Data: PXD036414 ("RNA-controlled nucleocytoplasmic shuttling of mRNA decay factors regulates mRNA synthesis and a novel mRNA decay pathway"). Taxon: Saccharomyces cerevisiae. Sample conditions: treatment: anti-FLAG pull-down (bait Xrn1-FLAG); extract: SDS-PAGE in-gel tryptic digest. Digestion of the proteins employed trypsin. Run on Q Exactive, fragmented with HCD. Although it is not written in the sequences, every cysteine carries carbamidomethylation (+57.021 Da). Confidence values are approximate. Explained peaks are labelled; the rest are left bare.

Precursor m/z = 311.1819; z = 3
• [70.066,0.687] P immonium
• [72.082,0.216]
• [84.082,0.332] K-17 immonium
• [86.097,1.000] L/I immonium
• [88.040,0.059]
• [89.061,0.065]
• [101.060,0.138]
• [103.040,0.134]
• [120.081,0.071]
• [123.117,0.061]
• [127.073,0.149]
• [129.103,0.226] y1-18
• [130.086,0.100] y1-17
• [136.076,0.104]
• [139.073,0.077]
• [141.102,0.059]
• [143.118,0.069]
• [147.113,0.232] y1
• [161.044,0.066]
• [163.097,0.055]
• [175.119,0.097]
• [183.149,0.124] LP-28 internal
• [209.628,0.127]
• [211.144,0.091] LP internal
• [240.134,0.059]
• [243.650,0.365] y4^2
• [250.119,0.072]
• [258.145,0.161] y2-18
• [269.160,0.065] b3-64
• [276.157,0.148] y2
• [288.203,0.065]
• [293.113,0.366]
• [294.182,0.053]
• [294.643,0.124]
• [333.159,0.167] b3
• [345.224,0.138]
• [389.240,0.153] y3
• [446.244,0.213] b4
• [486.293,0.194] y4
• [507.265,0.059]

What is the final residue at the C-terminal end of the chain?
That is lysine (K).

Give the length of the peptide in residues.
Length: 8 residues.

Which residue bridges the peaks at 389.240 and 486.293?
Gap of 97.053 observed, consistent with residue mass 97.053 for proline (P).

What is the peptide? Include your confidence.
KM[Oxidation]GLPIEK
Confidence in the match: 99%
Alternative assignments: none

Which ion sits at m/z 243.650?
The ion observed at m/z 243.650 is y4^2. It represents the last 4 residues (PIEK), charge 2+.

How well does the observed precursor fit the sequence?
The mass error is +3.2 ppm, as the calculated m/z is 311.1809.

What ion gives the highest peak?
The m/z 86.097 peak is L/I immonium, meaning the immonium ion of leucine or isoleucine.